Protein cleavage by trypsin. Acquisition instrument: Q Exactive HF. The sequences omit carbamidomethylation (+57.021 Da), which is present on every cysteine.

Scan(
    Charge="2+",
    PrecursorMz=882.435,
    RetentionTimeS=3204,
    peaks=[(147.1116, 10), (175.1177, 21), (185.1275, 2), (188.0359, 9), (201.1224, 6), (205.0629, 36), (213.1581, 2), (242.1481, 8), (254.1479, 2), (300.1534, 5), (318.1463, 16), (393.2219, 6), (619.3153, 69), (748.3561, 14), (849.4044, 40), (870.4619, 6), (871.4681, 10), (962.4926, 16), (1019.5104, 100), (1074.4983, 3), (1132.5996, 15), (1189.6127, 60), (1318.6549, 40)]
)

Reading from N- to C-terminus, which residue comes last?
Arginine [R].

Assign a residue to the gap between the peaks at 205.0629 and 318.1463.
Here the gap is 113.0834, a match for leucine or isoleucine (L/I) with its residue mass of 113.0841.

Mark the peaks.
y1 +R 175.1177
y3 +AF 393.2219
y5 +PE 619.3153
y6 +E 748.3561
y7 +T 849.4044
y8 +L 962.4926
y9 +G 1019.5104
y10 +L 1132.5996
y11 +G 1189.6127
y12 +E 1318.6549
b2 +GM[Oxidation] 205.0629
b3 +L 318.1463
b3-CH4SO 254.1479
int LQ 242.1481
int EGL 300.1534

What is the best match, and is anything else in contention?
GM[Oxidation]LQEGLGLTEPEAFR - 0.99

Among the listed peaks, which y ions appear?
y1, y3, y5, y6, y7, y8, y9, y10, y11 and y12.

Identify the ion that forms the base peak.
The peak at m/z 1019.5104 is y9: the last 9 residues (GLTEPEAFR), charge 1+.